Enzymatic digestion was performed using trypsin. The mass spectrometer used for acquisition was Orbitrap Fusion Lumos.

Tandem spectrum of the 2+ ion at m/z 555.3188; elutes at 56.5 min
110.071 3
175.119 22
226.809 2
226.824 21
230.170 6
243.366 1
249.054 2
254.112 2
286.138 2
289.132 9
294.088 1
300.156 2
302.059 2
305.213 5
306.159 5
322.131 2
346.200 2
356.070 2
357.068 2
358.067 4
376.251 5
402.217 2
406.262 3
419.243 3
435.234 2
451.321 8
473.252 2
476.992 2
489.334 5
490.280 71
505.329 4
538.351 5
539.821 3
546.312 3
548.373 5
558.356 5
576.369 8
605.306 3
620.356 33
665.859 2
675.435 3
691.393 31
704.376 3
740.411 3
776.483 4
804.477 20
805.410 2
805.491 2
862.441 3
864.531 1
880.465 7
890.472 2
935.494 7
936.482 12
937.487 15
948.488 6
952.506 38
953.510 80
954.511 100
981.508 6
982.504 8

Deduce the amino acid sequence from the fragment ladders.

A neutral mass of 1108.623 Da follows from the precursor at m/z 555.3188 with charge 2+.

y ladder, read from the C-terminal end, beginning with water plus a proton (19.018):
y1 175.119: +156.101 = R
y2 306.159: +131.040 = M
y3 419.243: +113.084 = L/I
y4 490.280: +71.037 = A
y5 605.306: +115.026 = D
y6 704.376: +99.070 = V
Intact peptide (MH+) less the final y ion: 405.25 = T with the terminal +304.21

b series, reading in from the N-terminus, initial value a proton (1.007):
b1 406.262: +405.255 = T with the terminal +304.21
b2 505.329: +99.067 = V
b3 620.356: +115.027 = D
b4 691.393: +71.037 = A
b5 804.477: +113.084 = L/I
Subtracting water and the last b ion from MH+: 287.14 = possibly M + R, or T + W

The matched peptide reads [TMTpro]-TVDALMR and has a calculated mass of 1108.624 Da. Caveat: nothing in these steps tells L from I.

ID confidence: 99%
Ion assignments: y(1) 175.119, internal VDA 286.138, y(2)-NH3 289.132, internal DAL 300.156, cleaved tag 305.213, y(2) 306.159, y(3)-NH3 402.217, b(1) 406.262, y(3) 419.243, y(4)-NH3 473.252, y(4) 490.280, b(2) 505.329, p-H2O^2 546.312, y(5) 605.306, b(3) 620.356, b(4) 691.393, y(6) 704.376, a(5) 776.483, b(5) 804.477